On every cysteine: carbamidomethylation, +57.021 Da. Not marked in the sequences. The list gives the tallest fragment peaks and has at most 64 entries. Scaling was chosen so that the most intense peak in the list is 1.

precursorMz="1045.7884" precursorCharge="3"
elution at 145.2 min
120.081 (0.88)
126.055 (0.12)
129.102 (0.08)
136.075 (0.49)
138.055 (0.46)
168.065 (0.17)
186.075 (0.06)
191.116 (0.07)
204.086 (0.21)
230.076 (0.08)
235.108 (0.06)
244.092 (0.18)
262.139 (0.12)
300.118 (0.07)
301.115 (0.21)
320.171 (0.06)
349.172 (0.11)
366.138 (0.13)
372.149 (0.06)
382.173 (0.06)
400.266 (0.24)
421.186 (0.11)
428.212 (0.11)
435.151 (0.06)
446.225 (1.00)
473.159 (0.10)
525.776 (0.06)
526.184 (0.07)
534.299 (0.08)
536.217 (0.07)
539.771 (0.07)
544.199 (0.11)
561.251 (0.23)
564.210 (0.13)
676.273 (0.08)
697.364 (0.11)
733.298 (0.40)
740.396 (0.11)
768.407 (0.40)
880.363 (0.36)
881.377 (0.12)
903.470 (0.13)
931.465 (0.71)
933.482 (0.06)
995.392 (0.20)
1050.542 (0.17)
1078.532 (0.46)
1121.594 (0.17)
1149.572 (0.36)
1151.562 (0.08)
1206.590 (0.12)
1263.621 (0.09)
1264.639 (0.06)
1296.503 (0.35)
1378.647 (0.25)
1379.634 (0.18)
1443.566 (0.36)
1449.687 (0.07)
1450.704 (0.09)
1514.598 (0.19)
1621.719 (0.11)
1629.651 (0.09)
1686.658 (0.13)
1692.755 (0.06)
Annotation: y2 +DK 262.139 | y3 +S 349.172 | y4 +P 446.225 | y5 +D 561.251 | y6 +D 676.273 | y7 +G 733.298 | y8 +F 880.363 | y9 +D 995.392 | y12 +D[Dehydrated]GF 1296.503 | y13 +F 1443.566 | y14 +A 1514.598 | y15 +D 1629.651 | y16 +G 1686.658 | b2 +YR 320.171 | b4 +LT 534.299 | b5 +Y 697.364 | b6 +A 768.407 | b7 +Y 931.465 | b8 +F 1078.532 | b8^2 539.771 | b9 +A 1149.572 | b10 +G 1206.590 | b11 +G 1263.621 | b12 +D 1378.647 | b13 +A 1449.687 | b15 +GD 1621.719 | b16 +A 1692.755 | y1-H2O 129.102 | y4-H2O 428.212 | a7 903.470 | a8 1050.542 | int GGD 230.076 | int YA 235.108 | int GDA 244.092 | int DPS 300.118 | int AGGD 301.115 | int AYF 382.173 | int DFGD 435.151 | F immonium 120.081 | Y immonium 136.075
Best match: YRLTYAYFAGGDAGDAFD[Dehydrated]GFDFGDDPSDK
Confidence: 0.85
Next best: n/a
Monoisotopic mass: 3134.3206 Da
Mass error: +7.3 ppm
Matched intensity: 75%
Protein match: Fibrinogen gamma chain (FGG, P02679)
Species: Homo sapiens
Stretches of unproven order: Y1-R2, L3-T4, D18-F20, D28-K29

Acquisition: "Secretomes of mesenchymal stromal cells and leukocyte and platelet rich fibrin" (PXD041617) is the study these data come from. Origin (species): Homo sapiens. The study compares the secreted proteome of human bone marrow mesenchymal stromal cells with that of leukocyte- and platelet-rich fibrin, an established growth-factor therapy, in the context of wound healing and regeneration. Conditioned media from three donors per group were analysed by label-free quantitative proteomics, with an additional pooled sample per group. The sample: material: L-PRF conditioned medium; extract: conditioned medium, 3 kDa ultrafiltration. Protease used: trypsin. Note that the data were acquired on LTQ Orbitrap Elite with HCD fragmentation.